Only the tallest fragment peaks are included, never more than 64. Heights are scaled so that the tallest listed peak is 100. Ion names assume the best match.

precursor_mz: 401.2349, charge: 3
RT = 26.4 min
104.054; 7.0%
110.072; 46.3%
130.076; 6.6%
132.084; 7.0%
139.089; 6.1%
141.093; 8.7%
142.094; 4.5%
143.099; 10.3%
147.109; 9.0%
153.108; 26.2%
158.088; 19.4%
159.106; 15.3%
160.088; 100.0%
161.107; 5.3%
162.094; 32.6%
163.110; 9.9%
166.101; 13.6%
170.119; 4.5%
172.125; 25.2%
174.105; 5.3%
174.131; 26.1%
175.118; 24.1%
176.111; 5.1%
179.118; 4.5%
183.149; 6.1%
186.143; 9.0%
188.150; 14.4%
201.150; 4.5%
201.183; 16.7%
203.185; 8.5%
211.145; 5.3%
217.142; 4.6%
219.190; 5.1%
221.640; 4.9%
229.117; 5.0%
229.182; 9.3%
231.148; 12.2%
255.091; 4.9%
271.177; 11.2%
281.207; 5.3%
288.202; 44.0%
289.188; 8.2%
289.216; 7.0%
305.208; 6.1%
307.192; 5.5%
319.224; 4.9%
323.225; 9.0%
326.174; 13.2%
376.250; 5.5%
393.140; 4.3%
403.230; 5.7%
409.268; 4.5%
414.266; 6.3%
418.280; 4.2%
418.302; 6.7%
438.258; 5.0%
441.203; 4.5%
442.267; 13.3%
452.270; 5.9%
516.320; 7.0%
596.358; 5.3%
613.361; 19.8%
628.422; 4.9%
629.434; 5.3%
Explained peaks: y1 +R at 175.118 | y2 +L at 288.202 | y3 +D at 403.230 | y4 +L at 516.320 | y5 +P at 613.361 | y5(2+) at 307.192 | b1 +[iTRAQ8plex]-H at 442.267 | b1(2+) at 221.640 | y2-NH3 at 271.177 | imm. H at 110.072
Peptide: [iTRAQ8plex]-HFPLDLR - secure, 99%
Mods: an iTRAQ 8-plex tag on the N-terminus; Molecular formula: C49[13C]7H88N15[15N]O13; Mass error: -7.7 ppm; Share of listed intensity explained: 24%; Bond coverage: 6 of 6; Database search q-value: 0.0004; Taxon: Mus musculus

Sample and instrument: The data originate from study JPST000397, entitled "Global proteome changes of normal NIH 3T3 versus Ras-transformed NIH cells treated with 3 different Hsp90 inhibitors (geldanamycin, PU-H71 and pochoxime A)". The sample analysed here came from Mus musculus. The sample: material: cultured fibroblast cells; time: 24 h treatment; medium: DMEM with 10% fetal bovine serum; mixed in run: normal NIH-3T3 and Ras-transformed NIH-3T3 cells treated with vehicle (DMSO), geldanamycin, PU-H71 or pochoxime A. The digest was prepared with trypsin. Spectra were acquired on TripleTOF 5600.